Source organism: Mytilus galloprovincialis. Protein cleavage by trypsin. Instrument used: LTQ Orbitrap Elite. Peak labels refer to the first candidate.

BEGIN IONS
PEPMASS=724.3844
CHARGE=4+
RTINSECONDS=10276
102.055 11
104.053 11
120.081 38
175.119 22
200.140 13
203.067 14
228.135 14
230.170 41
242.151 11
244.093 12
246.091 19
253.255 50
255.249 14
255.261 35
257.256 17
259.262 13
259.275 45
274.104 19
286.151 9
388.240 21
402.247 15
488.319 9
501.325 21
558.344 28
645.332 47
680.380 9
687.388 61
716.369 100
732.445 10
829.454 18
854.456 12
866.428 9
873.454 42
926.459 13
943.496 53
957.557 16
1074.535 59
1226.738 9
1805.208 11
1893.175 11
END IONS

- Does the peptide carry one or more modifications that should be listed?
  Yes - a TMT 6/10/11-plex tag on the N-terminus and a TMT 6/10/11-plex tag on K8.

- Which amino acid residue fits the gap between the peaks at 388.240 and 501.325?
  The gap amounts to 113.085; the matching residue is leucine or isoleucine (L/I) at residue mass 113.084.

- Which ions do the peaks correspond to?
  175.119 [y1+ +R]; 402.247 [y3+ +VQ]; 645.332 [y5+ +NE]; 716.369 [y6+ +A]; 829.454 [y7+ +L]; 943.496 [y8+ +N]; 1074.535 [y9+ +M]; 388.240 [b2+ +(tmt)-GT]; 501.325 [b3+ +L]; 558.344 [b4+ +G]; 687.388 [b5+ +E]; 873.454 [b7+ +AD]; 680.380 [b9++ +K(tmt)E]; 854.456 [b12++ +FNS]; 286.151 [y2-NH3+]; 200.140 [int NL-CO]; 228.135 [int NL]; 244.093 [int NE]; 246.091 [int MN]; 102.055 [Imm-E]; 104.053 [Imm-M]; 120.081 [Imm-F]; 230.170 [intact tag]

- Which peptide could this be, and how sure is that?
  (tmt)-GTLGEADK(tmt)EFNSIMNLANEVQR
Match confidence: secure, 99%

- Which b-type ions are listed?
  b2, b3, b4, b5, b7, b9 and b12.

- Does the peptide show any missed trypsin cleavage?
  1 in total, after K8.

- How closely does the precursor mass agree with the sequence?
  Theory gives m/z 724.3825; the error is then +2.6 ppm.